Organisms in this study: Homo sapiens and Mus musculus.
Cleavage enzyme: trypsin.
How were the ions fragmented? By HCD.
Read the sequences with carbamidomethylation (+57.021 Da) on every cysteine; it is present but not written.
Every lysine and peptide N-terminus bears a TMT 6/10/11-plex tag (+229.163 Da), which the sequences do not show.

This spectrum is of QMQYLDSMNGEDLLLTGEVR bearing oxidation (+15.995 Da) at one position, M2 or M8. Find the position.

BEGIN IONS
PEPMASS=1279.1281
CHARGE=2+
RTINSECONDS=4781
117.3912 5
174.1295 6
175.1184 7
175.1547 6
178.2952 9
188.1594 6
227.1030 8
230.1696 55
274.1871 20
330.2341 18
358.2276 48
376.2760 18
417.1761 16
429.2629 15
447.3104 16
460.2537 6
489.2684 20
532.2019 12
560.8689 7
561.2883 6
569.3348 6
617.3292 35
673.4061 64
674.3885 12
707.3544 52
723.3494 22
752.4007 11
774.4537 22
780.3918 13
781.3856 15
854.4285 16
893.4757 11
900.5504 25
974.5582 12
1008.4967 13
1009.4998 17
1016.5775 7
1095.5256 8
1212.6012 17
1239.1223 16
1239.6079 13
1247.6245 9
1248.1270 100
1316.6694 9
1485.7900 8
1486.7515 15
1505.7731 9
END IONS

The position is M8, as in QMQYLDSM(ox)NGEDLLLTGEVR. The ions b2 at 489.2684, b3 at 617.3292 and b6 at 1008.4967 fit M8 and not M2.

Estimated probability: 0.99
Annotated peaks:
- y1, 175.12
- cleaved tag, 230.17
- y2, 274.19
- a1, 330.23
- b1, 358.23
- y4, 460.25
- b2, 489.27
- b3, 617.33
- y6, 674.39
- y13-NH3^2+, 723.35
- a4, 752.40
- b4, 780.39
- b5, 893.48
- y8, 900.55
- b6, 1008.50
- b7, 1095.53